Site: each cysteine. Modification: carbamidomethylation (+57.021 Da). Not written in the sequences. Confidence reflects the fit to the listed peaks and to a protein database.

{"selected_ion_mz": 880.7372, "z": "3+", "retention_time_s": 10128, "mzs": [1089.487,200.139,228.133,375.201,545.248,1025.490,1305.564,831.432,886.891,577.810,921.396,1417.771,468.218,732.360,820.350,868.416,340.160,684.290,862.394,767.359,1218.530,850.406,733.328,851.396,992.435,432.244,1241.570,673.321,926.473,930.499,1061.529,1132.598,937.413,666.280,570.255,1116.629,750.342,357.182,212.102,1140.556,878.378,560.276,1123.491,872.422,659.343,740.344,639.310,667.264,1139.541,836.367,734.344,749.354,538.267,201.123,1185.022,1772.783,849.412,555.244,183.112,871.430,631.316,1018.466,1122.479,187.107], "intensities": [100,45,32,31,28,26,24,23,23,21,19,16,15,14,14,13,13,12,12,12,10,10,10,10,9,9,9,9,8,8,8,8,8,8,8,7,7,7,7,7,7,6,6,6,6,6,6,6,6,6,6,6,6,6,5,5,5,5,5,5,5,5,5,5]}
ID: NIFYTGATPNQQSEPATSYM[Oxidation]FEK
ID confidence: 99%
Molecular formula: C117H170N28O40S | Precursor mass error: +1.8 ppm | Cleavages seen: 14 of 22 | Measured neutral mass: 2639.190 Da | Order taken from the database: N1-I2, G6-A7, P9-Q12, M20-K23
Interpreted peaks:
ion	m/z
a2	200.14
int PN	212.10
b2	228.13
int PNQ	340.16
b3	375.20
int PNQQ	468.22
b4	538.27
y9++	545.25
y4	570.26
b5	639.31
int PNQQSE	684.29
y5	733.33
b7-H2O	749.35
b7-NH3	750.34
y6	820.35
b8-H2O	850.41
b8-NH3	851.40
b8	868.42
y15-NH3++	878.38
y15++	886.89
y7	921.40
y16++	937.41
y8	992.44
y9-CH4SO	1025.49
y9	1089.49
y10	1218.53
y11-CH4SO	1241.57
y11	1305.56
y15	1772.78

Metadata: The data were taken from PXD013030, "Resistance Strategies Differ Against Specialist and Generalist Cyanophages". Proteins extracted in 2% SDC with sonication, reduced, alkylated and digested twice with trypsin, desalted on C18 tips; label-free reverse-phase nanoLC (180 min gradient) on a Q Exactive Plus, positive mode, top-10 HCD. Conditions of this sample: organism: Synechococcus; treatment: cyanophage infection. The proteins had been digested by trypsin. Precursor fragmentation: HCD.